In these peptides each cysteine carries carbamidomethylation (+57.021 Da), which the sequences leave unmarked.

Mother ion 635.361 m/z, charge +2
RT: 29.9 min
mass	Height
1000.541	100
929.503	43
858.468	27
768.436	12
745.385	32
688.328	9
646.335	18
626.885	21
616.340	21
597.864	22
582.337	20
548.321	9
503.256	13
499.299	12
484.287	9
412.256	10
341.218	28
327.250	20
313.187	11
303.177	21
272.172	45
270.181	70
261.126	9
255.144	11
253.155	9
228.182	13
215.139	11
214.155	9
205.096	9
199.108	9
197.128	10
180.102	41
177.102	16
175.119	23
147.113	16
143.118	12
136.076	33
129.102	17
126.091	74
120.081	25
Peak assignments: 175.119 y_1, 303.177 y_2, 503.256 y_4, 616.340 y_5, 745.385 y_6, 858.468 y_7, 929.503 y_8, 1000.541 y_9, 270.181 b_2, 341.218 b_3, 412.256 b_4, 253.155 b_2-17, 313.187 int. K[+42.0106]AA, 126.091 K(ac)-17 immonium, 143.118 K(ac) immonium
Putative peptide: VK[+42.0106]AALELAEQR 0.85 or [+42.0106]-VKAALELAEQR 0.05
The doubt is over which residue is modified.
Elemental formula: C55H96N16O18
Theoretical neutral mass: 1268.7089 Da
Share of listed intensity explained: 54%
Cleavages seen: 8 of 10
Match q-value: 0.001
Neutral mass: 1268.707 Da
Order not fixed by the main ion series: V1-K2, A8-E9

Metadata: Recorded for this sample: method: data-dependent acquisition. The digest was prepared with trypsin. Dissociation method: HCD.